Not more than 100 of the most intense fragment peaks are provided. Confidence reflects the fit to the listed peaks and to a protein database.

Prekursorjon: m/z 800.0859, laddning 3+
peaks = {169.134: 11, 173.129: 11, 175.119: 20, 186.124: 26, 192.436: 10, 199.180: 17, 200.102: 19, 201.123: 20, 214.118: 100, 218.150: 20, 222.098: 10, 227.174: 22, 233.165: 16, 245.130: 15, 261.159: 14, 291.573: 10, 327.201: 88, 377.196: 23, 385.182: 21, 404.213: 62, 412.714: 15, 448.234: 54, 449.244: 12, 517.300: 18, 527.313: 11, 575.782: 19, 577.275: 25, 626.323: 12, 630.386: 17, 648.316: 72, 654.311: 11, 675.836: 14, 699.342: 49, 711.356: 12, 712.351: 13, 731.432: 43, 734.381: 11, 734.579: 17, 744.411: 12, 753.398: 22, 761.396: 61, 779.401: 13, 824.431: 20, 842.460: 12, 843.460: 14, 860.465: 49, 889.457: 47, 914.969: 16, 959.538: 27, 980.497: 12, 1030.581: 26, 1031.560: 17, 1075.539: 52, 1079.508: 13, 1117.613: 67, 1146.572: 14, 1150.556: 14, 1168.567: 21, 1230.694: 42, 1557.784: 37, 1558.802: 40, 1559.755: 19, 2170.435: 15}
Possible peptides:
- AQGGAPSLAAADSAISAVETLIGEKA	almost certain
Formula: C102H172N28O38
Theoretical neutral mass: 2397.2387 Da
Intensity explained: 49%
Cleavages seen: 14 of 25
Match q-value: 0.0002
Fragment matches:
214.118 internal AAA
327.201 internal LAAA
1117.613 y11
404.213 y4
860.465 y8
731.432 y7
1230.694 y12
1557.784 y16-NH3
959.538 y9
1030.581 y10
753.398 b9
1168.567 b14
385.182 b5
201.123 y2-NH3
218.150 y2
824.431 b10
200.102 b2
517.300 y5
630.386 y6
1146.572 b25-NH3++
843.460 y8-NH3
1150.556 b14-H2O
779.401 y16-NH3++
1079.508 b13-H2O
842.460 y8-H2O

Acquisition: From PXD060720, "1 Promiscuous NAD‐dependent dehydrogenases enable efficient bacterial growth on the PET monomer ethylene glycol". The sample was obtained from Paracoccus denitrificans SD1. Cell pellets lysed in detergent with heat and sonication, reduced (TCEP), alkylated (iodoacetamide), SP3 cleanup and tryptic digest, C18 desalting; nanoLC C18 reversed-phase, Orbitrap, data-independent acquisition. Sample conditions: material: cells. Proteins were subjected to digestion with trypsin. Fragment spectra were generated by HCD and measured on Orbitrap Exploris 480.